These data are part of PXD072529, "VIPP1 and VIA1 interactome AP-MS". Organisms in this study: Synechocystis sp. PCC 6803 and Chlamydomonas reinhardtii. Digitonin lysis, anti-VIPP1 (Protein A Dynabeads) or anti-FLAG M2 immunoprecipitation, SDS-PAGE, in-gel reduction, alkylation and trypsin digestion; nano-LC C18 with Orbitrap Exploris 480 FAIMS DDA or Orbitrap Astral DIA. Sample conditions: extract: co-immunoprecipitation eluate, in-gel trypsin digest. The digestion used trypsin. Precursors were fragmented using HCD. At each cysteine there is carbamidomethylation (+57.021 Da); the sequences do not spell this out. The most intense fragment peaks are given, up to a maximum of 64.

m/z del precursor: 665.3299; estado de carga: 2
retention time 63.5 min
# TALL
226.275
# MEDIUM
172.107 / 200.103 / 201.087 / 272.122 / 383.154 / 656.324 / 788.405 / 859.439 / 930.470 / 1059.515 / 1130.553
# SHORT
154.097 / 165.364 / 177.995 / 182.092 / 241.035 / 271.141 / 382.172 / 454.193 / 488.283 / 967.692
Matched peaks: 488.283 [y4], 788.405 [y6], 859.439 [y7], 930.470 [y8], 1059.515 [y9], 1130.553 [y10], 200.103 [b2], 271.141 [b3], 182.092 [b2-H2O], 382.172 [b4-H2O], 383.154 [b4-NH3], 454.193 [b5-NH3], 172.107 [a2], 656.324 [p-H2O²⁺], 201.087 [internal AE], 272.122 [internal AAE]
Proposed peptides:
#1 QAAEAANWEALR (0.99)
Modifications: none
Molecular formula: C57H88N18O19
Calculated monoisotopic mass: 1328.6473 Da
Explained intensity: 67%
Cleavages seen: 6 of 11
Protein: 38 kDa RNA-binding protein (RB38, Q6EMK7)
Protein positions: 134-145
Residues the ladder does not order: Q1-A2, N7-W8, E9-R12